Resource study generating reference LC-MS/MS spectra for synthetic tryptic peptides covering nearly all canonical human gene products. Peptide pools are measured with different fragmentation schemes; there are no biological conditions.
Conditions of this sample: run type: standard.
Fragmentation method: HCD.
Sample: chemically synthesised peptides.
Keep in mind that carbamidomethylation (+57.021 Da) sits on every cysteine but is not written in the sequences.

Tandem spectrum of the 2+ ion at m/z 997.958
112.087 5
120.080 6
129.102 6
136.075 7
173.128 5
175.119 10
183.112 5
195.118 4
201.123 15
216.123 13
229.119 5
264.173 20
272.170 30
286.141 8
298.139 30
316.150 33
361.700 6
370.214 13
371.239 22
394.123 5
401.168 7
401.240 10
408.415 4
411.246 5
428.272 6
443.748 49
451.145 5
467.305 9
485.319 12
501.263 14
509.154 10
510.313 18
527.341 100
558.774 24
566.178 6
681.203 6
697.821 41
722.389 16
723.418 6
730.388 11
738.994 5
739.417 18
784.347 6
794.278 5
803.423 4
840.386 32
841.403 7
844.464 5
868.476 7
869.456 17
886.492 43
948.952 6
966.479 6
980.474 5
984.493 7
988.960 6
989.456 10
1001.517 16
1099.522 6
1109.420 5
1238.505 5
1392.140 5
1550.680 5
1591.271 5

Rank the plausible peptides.
VTDIGDYDDDFPDVRPR
How sure: very high, 99%

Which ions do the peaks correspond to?
y1	175.119
y2	272.170
y3	428.272
y4	527.341
y6	739.417
y7	886.492
y8	1001.517
y8^2+	501.263
y9^2+	558.774
y11^2+	697.821
y14^2+	840.386
b2	201.123
b3	316.150
b10	1109.420
y3-17	411.246
y4-17	510.313
y6-17	722.389
y7-18	868.476
y7-17	869.456
y8-17	984.493
y9-17	1099.522
b2-18	183.112
b3-18	298.139
a2	173.128
precursor-18^2+	988.960
internal DI	229.119
internal DIG	286.141
internal DYD	394.123
internal DIGD	401.168
internal GDYD	451.145
internal DYDD	509.154
imm. R-17	112.087
imm. F	120.080
imm. Y	136.075
precursor-18^2+ M+1	989.456

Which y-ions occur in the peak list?
y1, y2, y3, y4, y6, y7, y8, y9, y11 and y14.